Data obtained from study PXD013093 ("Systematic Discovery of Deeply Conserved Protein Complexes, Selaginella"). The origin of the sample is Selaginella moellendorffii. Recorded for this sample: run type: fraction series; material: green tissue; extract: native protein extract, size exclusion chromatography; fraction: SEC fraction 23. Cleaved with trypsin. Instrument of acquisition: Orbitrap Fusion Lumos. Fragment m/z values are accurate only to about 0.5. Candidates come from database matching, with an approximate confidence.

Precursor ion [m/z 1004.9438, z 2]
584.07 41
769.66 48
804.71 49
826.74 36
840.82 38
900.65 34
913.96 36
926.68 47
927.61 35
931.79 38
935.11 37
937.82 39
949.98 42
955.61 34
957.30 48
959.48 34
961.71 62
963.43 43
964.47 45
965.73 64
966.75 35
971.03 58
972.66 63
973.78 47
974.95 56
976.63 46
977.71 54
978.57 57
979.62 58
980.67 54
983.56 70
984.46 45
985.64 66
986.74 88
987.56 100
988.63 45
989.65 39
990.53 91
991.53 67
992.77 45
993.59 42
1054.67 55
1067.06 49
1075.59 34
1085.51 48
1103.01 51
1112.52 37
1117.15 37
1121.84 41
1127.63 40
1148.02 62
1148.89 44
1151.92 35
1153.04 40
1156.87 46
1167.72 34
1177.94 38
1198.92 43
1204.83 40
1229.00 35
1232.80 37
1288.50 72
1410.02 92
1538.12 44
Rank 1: YFSSDPEEFLVEDFER (0.60) or another sequence or form (0.40)
Observed mass: 2007.873 Da
Assignments:
584.07 41 ?
769.66 48 ?
804.71 49 ?
826.74 36 ?
840.82 38 ?
900.65 34 ?
913.96 36 ?
926.68 47 ?
927.61 35 ?
931.79 38 ?
935.11 37 ?
937.82 39 ?
949.98 42 ?
955.61 34 ?
957.30 48 ?
959.48 34 ?
961.71 62 ?
963.43 43 ?
964.47 45 ?
965.73 64 ?
966.75 35 ?
971.03 58 ?
972.66 63 ?
973.78 47 ?
974.95 56 ?
976.63 46 ?
977.71 54 ?
978.57 57 ?
979.62 58 ?
980.67 54 ?
983.56 70 ?
984.46 45 ?
985.64 66 ?
986.74 88 ?
987.56 100 ?
988.63 45 ?
989.65 39 ?
990.53 91 ?
991.53 67 ?
992.77 45 ?
993.59 42 ?
1054.67 55 y8+
1067.06 49 ?
1075.59 34 ?
1085.51 48 ?
1103.01 51 ?
1112.52 37 ?
1117.15 37 ?
1121.84 41 ?
1127.63 40 ?
1148.02 62 ?
1148.89 44 ?
1151.92 35 ?
1153.04 40 ?
1156.87 46 ?
1167.72 34 ?
1177.94 38 ?
1198.92 43 ?
1204.83 40 ?
1229.00 35 ?
1232.80 37 ?
1288.50 72 ?
1410.02 92 ?
1538.12 44 ?